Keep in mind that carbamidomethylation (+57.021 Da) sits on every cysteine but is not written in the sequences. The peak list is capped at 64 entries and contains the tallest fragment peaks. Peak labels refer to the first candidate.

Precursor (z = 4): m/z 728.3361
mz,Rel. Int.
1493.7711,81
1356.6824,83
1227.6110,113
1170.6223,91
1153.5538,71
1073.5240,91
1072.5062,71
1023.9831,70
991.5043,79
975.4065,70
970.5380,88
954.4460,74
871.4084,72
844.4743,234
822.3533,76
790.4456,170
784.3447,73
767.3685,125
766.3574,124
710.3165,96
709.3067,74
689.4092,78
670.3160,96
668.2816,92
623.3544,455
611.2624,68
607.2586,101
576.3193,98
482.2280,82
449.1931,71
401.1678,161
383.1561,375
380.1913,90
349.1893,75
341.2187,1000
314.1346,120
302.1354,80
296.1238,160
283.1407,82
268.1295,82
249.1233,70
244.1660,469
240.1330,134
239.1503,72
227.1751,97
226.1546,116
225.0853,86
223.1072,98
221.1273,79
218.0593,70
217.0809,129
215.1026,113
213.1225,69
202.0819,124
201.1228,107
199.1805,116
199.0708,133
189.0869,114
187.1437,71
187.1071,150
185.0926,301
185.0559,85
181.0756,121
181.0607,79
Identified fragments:
185.09: b2
187.11: SV internal
189.09: SE-CO internal
199.07: SE-H2O internal
202.08: NS internal
215.10: VD internal
217.08: SE internal
226.15: y2-H2O
244.17: y2
283.14: PGQ internal
296.12: b3-H2O
302.14: SVD internal
314.13: b3
341.22: y3
380.19: PGQP internal
383.16: b4-H2O
401.17: b4
482.23: b5-H2O
623.35: y6
1170.62: y10
1493.77: y12
Putative peptide: [+26.0157]-ASESVDSYGNSFM[+15.9949]HWYQQKPGQPPK
Assignment confidence: speculative, 35%
Runners-up: something unlisted (fair, 65%)
Precursor neutral mass: 2909.315 Da

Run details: Proteolytic enzyme: trypsin. Measured on Q Exactive (HCD).